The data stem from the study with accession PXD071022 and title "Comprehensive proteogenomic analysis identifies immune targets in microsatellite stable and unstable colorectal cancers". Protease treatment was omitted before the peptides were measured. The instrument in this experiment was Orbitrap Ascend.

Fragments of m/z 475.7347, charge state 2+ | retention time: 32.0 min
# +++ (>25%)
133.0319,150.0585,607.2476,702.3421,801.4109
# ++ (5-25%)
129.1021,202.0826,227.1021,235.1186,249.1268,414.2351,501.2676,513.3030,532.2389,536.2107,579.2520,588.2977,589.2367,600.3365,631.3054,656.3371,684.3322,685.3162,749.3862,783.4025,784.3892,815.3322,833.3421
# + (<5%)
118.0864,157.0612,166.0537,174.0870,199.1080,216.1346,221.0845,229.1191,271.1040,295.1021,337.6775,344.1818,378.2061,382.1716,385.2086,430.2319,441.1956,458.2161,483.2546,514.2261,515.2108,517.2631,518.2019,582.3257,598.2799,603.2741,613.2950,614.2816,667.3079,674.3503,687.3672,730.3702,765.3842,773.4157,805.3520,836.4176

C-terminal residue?
Methionine, symbol M.

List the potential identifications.
NSSKDVAVM (prob. 99%)

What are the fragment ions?
- y1, 150.0585
- y2, 249.1268
- y7, 749.3862
- y8, 836.4176
- b2, 202.0826
- b5, 532.2389
- b6, 631.3054
- b7, 702.3421
- b8, 801.4109
- b3-H2O, 271.1040
- b5-H2O, 514.2261
- b5-NH3, 515.2108
- b6-H2O, 613.2950
- b6-NH3, 614.2816
- b7-H2O, 684.3322
- b7-NH3, 685.3162
- b8-H2O, 783.4025
- b8-NH3, 784.3892
- a2, 174.0870
- a7, 674.3503
- a8, 773.4157
- internal-SK, 216.1346
- internal-DVAV, 385.2086
- internal-KDVA, 414.2351
- internal-SKDV, 430.2319

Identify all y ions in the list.
y1, y2, y7 and y8.

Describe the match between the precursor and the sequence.
Since the calculated m/z is 475.7342, the error works out to +1.0 ppm.

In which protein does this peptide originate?
Coatomer subunit alpha (COPA, P53621), residues 347 to 355.

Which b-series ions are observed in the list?
b2, b5, b6, b7 and b8.